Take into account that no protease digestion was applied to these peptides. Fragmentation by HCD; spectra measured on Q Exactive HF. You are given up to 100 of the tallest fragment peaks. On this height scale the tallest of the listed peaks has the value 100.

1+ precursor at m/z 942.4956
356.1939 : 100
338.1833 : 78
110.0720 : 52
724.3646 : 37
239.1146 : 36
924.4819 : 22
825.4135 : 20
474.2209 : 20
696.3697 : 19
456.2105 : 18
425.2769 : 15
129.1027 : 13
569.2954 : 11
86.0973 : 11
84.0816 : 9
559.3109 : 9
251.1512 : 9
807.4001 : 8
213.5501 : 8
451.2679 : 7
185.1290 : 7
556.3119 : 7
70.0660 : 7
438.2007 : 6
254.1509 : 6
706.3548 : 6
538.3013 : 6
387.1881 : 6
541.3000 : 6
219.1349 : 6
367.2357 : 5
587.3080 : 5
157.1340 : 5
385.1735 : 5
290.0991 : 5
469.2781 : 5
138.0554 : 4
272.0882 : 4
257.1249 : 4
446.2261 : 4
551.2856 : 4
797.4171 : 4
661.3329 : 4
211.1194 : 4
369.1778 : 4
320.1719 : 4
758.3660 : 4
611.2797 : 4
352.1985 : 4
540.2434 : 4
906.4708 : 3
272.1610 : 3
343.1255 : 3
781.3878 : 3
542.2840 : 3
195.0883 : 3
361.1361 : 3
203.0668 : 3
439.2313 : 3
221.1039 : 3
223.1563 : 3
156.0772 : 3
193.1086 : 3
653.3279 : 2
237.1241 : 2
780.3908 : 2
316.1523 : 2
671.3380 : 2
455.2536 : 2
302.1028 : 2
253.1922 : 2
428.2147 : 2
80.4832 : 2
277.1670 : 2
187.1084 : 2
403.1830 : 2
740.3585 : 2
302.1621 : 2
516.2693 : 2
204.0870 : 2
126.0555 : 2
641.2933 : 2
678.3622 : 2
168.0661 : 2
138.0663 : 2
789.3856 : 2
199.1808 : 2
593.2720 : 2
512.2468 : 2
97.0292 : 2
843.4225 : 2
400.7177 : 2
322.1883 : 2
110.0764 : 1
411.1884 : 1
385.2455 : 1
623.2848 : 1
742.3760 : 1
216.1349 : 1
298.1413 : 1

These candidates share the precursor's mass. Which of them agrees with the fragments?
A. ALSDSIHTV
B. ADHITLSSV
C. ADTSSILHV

Best fit: A
Match counts for b and y ions: 13 for A, 1 for B and 1 for C.

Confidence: 99%
Peak identities:
ion	m/z
Imm-L/I	86.0973
Imm-H	110.0720
a2	157.1340
b2	185.1290
int(SD)	203.0668
int(HT-CO)	211.1194
y2	219.1349
int(HT-H2O)	221.1039
int(IH-CO)	223.1563
int(HT)	239.1146
int(IH)	251.1512
int(SDS-H2O)	272.0882
b3	272.1610
int(SDS)	290.0991
int(LSD-H2O)	298.1413
int(LSD)	316.1523
y3-H2O	338.1833
int(IHT)	352.1985
y3	356.1939
b4-H2O	369.1778
b4	387.1881
int(LSDS)	403.1830
int(SIHT)	439.2313
a5	446.2261
y4-H2O	451.2679
b5-H2O	456.2105
y4	469.2781
b5	474.2209
y5-H2O	538.3013
y5	556.3119
a6	559.3109
b6-H2O	569.2954
b6	587.3080
y6-H2O	653.3279
y6	671.3380
a7	696.3697
b7-H2O	706.3548
b7	724.3646
y7-H2O	740.3585
y7	758.3660
a8	797.4171
b8-H2O	807.4001
b8	825.4135
prec-H2O	924.4819